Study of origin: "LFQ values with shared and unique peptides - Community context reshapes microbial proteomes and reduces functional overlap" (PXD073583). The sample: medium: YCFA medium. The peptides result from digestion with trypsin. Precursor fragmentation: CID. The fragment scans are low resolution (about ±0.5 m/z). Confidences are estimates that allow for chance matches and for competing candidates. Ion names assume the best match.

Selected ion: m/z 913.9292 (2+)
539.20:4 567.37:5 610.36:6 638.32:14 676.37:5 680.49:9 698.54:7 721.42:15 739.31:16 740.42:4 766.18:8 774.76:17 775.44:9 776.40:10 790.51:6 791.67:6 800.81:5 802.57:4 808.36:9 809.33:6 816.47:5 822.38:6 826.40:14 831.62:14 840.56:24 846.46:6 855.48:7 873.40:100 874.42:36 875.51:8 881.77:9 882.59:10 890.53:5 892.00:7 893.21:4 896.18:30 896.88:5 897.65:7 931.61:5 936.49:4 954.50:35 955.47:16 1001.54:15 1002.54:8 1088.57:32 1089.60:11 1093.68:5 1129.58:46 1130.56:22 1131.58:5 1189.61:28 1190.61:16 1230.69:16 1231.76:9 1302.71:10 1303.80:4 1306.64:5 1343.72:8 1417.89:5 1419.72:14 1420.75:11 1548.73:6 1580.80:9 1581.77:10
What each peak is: 776.40 y7; 873.40 y8 +P; 1001.54 y9 +K; 1088.57 y10 +S; 1189.61 y11 +T; 1302.71 y12 +L; 1580.80 y14 +YD; 638.32 b5; 739.31 b6 +T; 826.40 b7 +S; 954.50 b8 +K; 1306.64 b12; 1419.72 b13 +I; 1548.73 b14 +E; 840.56 b15²⁺ +M; 721.42 b6-H2O; 808.36 b7-H2O; 936.49 b8-H2O; 610.36 a5; 740.42 b6 isotope; 874.42 y8 isotope; 955.47 b8 isotope; 1002.54 y9 isotope; 1089.60 y10 isotope; 1190.61 y11 isotope; 1303.80 y12 isotope; 1420.75 b13 isotope; 1581.77 y14 isotope
Call: VM(+15.99)YDLTSKPPGTIEME (almost certain, 99%)
Modified residues: oxidation on M2; Share of listed intensity explained: 59%; Protein match: GMP synthase [glutamine-hydrolyzing] (guaA, A0A1M6A0E2); Protein positions: 503-518; Taxon: Butyrivibrio fibrisolvens; Precursor neutral mass: 1825.844 Da